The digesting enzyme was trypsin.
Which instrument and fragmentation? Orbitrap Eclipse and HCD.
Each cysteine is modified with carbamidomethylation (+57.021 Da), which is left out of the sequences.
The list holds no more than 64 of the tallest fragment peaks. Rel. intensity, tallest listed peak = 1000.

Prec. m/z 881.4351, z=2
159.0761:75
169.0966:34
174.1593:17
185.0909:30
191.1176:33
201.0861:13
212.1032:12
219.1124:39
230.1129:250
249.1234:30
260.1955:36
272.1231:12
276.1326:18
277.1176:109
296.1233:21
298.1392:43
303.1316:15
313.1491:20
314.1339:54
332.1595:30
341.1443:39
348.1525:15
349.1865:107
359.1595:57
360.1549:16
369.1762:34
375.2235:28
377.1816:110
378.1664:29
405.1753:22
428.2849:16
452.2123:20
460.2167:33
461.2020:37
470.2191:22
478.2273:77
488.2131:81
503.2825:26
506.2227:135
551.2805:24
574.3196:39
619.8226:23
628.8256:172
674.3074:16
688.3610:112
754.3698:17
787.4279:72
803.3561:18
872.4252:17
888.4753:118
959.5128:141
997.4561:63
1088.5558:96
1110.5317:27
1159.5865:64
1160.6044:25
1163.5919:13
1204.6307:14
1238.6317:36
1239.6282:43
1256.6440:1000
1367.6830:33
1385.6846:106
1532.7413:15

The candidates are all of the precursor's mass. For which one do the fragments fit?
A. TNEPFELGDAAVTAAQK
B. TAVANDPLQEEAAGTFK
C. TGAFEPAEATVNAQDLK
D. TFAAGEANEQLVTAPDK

The answer is C.

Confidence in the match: high, 99%
Assignments: 159.0761 is b2, 169.0966 is int PA, 191.1176 is int AF-CO, 201.0861 is int AE, 212.1032 is b3-H2O, 219.1124 is int AF, 230.1129 is b3, 249.1234 is int FE-CO, 260.1955 is y2, 272.1231 is int AEA, 276.1326 is int GAF, 277.1176 is int FE, 298.1392 is int EPA, 348.1525 is int AFE, 349.1865 is a4, 369.1762 is int PAEA, 375.2235 is y3, 377.1816 is b4, 405.1753 is int GAFE, 478.2273 is a5, 488.2131 is b5-H2O, 503.2825 is y4, 506.2227 is b5, 574.3196 is y5, 619.8226 is y12-H2O²⁺, 628.8256 is y12²⁺, 674.3074 is b7, 688.3610 is y6, 787.4279 is y7, 803.3561 is b8, 872.4252 is precursor-H2O²⁺, 888.4753 is y8, 959.5128 is y9, 1088.5558 is y10, 1159.5865 is y11, 1238.6317 is y12-H2O, 1239.6282 is y12-NH3, 1256.6440 is y12, 1367.6830 is y13-H2O, 1385.6846 is y13, 1532.7413 is y14